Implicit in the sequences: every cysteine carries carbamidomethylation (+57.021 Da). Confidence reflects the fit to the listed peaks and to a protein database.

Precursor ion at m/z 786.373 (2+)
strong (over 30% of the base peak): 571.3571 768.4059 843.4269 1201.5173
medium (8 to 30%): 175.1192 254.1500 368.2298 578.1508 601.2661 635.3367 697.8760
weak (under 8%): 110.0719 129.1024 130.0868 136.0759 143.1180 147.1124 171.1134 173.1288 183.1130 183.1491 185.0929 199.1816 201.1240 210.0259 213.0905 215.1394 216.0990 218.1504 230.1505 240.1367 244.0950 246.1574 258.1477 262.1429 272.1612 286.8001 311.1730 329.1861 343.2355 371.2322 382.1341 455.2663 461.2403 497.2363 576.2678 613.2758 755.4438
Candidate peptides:
* LSAVLDEHMDDQAK	firm
Modified residues: none; Elemental formula: C65H106N18O25S; Calculated monoisotopic mass: 1570.7297 Da; Intensity explained: 28%; Bond coverage: 7 of 13; Measured neutral mass: 1570.731 Da
Peak annotations: 1201.5173 is y10, 254.1500 is b3-H2O, 601.2661 is y10²⁺, 576.2678 is y5, 129.1024 is y1-H2O, 272.1612 is b3, 461.2403 is y4, 258.1477 is internal SAV, 183.1130 is b2-H2O, 329.1861 is y3-NH3, 343.2355 is a4, 147.1124 is y1, 371.2322 is b4, 382.1341 is internal DEH, 201.1240 is b2, 173.1288 is a2, 130.0868 is y1-NH3, 218.1504 is y2, 240.1367 is internal SAV-H2O, 110.0719 is immonium H

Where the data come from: This sample is of Polytomella sp. SAG 198.80 origin. Experimental condition: strain: SAG 198.80; material: cells; medium: HBP medium with butyrate (1 gC/L); time: exponential growth phase. Digestion enzyme: trypsin. The instrument used was Q Exactive HF.